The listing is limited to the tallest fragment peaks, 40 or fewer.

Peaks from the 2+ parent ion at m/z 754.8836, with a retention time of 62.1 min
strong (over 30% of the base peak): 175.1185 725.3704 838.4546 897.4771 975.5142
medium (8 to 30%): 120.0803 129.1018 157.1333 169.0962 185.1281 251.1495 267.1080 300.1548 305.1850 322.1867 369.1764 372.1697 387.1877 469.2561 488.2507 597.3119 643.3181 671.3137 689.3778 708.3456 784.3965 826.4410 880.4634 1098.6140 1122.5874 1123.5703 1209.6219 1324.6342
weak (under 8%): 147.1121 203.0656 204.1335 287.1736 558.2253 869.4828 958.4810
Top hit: LADSFHLQQFFR
Confidence in the match: 0.99
Modifications: none
Molecular formula: C71H101N19O18
Monoisotopic mass: 1507.7572 Da
Error: -3.0 ppm
Matched intensity: 75%
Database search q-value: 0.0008
Organism: Homo sapiens
Neutral mass: 1507.753 Da
Specificity: one end was not made by the enzyme
Residues the ladder does not order: L1-A2
Peak assignments: 120.0803: imm F, 157.1333: a2, 175.1185: y1, 185.1281: b2, 203.0656: int(DS), 251.1495: int(HL), 300.1548: b3, 322.1867: y2, 369.1764: b4-H2O, 387.1877: b4, 469.2561: y3, 597.3119: y4, 643.3181: a6, 671.3137: b6, 708.3456: y5-NH3, 725.3704: y5, 784.3965: b7, 838.4546: y6, 958.4810: y7-NH3, 975.5142: y7, 1122.5874: y8, 1209.6219: y9, 1324.6342: y10

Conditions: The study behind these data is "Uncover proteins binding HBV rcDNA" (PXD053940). Species: Homo sapiens. Biotinylated HBV rcDNA on streptavidin magnetic beads incubated 5 min with HepG2-NTCP-K7 extract; washed, proteins eluted in 8 M urea, digested; LC-MS/MS on Orbitrap Exploris 480. Recorded for this sample: strain: HepG2-NTCP-K7; material: cell extract; time: 5 min; extract: streptavidin bead pull-down, urea elution. Proteins were digested with trypsin. Instrument: Orbitrap Exploris 480; fragmentation: HCD.